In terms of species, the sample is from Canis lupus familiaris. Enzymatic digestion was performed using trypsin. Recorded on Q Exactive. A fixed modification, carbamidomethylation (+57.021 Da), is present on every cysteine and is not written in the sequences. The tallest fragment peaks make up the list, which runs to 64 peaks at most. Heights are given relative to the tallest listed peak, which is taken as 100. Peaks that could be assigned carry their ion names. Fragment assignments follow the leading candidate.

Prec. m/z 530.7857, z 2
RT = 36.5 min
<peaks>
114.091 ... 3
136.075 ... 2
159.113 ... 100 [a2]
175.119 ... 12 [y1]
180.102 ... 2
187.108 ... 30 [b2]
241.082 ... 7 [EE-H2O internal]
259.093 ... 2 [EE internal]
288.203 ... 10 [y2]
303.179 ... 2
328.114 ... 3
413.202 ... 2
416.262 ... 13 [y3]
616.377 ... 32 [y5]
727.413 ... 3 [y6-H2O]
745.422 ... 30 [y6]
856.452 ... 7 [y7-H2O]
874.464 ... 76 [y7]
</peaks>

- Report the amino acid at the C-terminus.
  R (arginine).

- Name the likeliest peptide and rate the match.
  SVEESLQIR - almost certain, 99%